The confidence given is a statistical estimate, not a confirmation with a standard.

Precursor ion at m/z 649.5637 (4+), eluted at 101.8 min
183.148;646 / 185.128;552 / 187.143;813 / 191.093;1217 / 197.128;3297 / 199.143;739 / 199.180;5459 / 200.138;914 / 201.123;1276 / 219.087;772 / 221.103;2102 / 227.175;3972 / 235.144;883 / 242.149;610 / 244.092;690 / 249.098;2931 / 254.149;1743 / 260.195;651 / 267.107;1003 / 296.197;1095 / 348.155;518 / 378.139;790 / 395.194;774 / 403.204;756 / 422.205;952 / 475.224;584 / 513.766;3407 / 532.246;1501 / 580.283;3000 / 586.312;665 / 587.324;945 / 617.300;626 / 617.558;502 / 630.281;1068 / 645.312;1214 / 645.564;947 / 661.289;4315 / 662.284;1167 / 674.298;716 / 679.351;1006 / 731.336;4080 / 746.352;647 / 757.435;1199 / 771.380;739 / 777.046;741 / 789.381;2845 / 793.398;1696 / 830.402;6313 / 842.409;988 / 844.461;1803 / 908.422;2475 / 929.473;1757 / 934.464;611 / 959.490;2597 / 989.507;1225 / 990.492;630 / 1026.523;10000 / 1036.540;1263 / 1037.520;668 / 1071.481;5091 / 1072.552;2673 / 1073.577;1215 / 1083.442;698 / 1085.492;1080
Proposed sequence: [Acetyl]-SHENEAEALRGEIQSLKEENNR - 0.40
Precursor neutral mass: 2594.226 Da
Assignments:
249.098 → b2-H2O
267.107 → b2
378.139 → b3-H2O
395.194 → y6 2+
403.204 → y3
532.246 → y4
586.312 → y15 3+
617.300 → y21 4+
661.289 → y5
674.298 → b12-H2O 2+
731.336 → b13-NH3 2+
777.046 → y20 3+
789.381 → y6

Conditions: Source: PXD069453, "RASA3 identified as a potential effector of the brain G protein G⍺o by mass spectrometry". The sample comes from Mus musculus. The sample: material: whole brain lysate immunoprecipitate; treatment: anti-Gαo IP, GDP; dose: 100 µM nucleotide; extract: gel plug in-gel tryptic digest. The proteins underwent trypsin digestion. Instrument: Q Exactive Plus.